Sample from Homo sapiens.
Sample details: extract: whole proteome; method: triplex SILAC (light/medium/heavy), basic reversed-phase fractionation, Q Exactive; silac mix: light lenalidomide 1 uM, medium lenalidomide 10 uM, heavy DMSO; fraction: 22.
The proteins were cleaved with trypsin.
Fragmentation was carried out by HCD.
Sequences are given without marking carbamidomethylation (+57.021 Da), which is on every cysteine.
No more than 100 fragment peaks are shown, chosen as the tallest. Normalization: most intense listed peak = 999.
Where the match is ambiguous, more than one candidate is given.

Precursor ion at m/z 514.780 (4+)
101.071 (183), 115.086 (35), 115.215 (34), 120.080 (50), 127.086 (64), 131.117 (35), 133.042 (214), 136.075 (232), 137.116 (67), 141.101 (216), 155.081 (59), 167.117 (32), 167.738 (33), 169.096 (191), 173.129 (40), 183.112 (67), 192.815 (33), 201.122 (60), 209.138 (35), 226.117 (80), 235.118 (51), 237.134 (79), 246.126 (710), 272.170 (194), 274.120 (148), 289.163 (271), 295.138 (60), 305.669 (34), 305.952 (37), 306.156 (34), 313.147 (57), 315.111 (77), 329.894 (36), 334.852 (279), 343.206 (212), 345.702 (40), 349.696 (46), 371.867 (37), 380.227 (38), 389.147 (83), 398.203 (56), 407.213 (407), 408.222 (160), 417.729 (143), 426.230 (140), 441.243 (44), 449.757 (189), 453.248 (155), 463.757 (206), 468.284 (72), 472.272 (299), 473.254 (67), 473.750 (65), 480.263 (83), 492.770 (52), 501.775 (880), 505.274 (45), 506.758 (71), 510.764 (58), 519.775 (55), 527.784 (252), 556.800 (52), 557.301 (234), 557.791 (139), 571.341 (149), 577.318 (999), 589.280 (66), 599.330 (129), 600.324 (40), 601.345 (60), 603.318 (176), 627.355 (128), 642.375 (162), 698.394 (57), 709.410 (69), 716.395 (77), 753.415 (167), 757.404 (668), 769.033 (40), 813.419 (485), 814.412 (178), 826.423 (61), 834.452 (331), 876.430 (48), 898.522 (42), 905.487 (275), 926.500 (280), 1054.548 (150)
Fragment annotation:
272.170 → y_2
343.206 → y_3
480.263 → y_4
577.318 → y_5
289.163 → y_5^2+
345.702 → y_6^2+
834.452 → y_8
417.729 → y_8^2+
905.487 → y_9
453.248 → y_9^2+
501.775 → y_10^2+
334.852 → y_10^3+
627.355 → b_5
698.394 → b_6
349.696 → b_6^2+
813.419 → b_7
407.213 → b_7^2+
926.500 → b_8
463.757 → b_8^2+
1054.548 → b_9
527.784 → b_9^2+
408.222 → b_11^3+
492.770 → y_10-H2O^2+
556.800 → y_11-H2O^2+
305.669 → b_5-NH3^2+
398.203 → b_7-H2O^2+
603.318 → b_11-NH3^2+
141.101 → internal PA-CO
169.096 → internal PA
173.129 → internal SL-CO
183.112 → internal SL-H2O
201.122 → internal SL
226.117 → internal QP
235.118 → internal PH
306.156 → internal PHA
313.147 → internal PAGS
426.230 → internal PAGSL
101.071 → imm(Q)
Leading candidate: KRQVDADLQPAGSLPHAPR
Probability: 99%
Modifications: none; Formula: C88H146N30O27; Theoretical neutral mass: 2055.0974 Da; Matched intensity: 58%; Protein match: Chromosome transmission fidelity protein 18 homolog (CHTF18, Q8WVB6); Organism: Homo sapiens; Observed mass: 2055.091 Da